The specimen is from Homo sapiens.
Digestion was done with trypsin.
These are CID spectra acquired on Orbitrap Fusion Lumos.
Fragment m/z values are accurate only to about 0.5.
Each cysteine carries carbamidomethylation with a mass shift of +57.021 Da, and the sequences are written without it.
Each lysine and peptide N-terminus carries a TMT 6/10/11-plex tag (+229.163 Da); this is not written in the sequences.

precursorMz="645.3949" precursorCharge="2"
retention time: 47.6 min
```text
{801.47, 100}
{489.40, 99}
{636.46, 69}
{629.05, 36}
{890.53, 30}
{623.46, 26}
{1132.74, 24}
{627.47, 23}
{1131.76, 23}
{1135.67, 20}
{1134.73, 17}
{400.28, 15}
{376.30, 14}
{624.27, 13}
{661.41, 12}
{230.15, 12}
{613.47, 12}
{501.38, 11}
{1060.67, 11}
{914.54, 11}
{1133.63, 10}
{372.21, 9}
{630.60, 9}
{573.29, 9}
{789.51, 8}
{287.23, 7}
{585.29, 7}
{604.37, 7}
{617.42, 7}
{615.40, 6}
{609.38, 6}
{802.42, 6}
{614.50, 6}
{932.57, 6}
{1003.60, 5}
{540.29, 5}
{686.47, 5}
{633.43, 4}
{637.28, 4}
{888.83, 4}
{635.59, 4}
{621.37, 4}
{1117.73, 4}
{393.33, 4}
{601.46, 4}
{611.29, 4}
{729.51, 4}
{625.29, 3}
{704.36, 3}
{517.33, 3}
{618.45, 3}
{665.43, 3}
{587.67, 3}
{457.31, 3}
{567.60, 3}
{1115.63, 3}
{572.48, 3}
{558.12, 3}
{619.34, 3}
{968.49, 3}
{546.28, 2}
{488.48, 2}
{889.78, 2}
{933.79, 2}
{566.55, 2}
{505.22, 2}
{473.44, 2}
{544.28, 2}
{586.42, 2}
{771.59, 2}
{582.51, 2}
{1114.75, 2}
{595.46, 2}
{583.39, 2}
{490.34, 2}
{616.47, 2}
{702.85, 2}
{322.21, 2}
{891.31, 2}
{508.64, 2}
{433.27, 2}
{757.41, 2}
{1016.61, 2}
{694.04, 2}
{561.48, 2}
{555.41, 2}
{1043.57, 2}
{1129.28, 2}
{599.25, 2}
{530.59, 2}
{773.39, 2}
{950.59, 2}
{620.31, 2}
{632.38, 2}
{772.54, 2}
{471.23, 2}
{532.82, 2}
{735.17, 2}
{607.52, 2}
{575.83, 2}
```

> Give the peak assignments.
287.23 (b1); 372.21 (a2); 376.30 (y1); 400.28 (b2); 473.44 (a3); 489.40 (y2); 490.34 (y2 isotope); 501.38 (b3); 604.37 (y3); 636.46 (parent-H2O++); 661.41 (y4); 686.47 (b5); 789.51 (y5); 801.47 (b6); 802.42 (b6 isotope); 890.53 (y6); 914.54 (b7); 1003.60 (y7)

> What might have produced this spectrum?
  GITQGDLK [0.99]

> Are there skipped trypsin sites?
No, none.

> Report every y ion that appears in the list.
y1, y2, y3, y4, y5, y6 and y7.

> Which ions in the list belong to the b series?
b1, b2, b3, b5, b6 and b7.